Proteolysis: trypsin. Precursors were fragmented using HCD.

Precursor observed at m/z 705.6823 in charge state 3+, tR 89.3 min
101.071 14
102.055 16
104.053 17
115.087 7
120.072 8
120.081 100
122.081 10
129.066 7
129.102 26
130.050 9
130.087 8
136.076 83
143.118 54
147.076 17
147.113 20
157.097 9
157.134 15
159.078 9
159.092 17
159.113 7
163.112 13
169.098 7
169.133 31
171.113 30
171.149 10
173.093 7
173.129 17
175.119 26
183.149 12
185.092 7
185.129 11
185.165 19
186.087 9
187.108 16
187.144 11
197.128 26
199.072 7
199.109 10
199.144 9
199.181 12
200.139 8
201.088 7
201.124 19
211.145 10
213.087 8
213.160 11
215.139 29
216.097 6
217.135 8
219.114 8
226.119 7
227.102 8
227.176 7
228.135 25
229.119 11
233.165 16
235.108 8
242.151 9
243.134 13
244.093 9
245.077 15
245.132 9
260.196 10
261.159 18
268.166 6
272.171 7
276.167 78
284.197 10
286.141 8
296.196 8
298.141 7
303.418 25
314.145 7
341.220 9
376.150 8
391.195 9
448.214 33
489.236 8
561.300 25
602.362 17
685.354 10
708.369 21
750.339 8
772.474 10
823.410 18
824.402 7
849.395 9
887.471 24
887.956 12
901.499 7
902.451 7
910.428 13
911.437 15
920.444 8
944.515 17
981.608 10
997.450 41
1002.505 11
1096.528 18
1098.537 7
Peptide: GILGYTEDAVVSSDFLGDTR
Match probability: 0.99
PTMs: none; Elemental formula: C92H143N23O34; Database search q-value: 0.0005
Ion assignments: 102.06: imm(E), 120.08: imm(F), 136.08: imm(Y), 143.12: a2, 171.11: b2, 175.12: y1, 216.10: y4-NH3 2+, 276.17: y2, 284.20: b3, 286.14: internal DAV, 341.22: b4, 391.20: y3, 448.21: y4, 561.30: y5, 708.37: y6, 849.40: b8, 910.43: y8, 920.44: b9, 997.45: y9, 1096.53: y10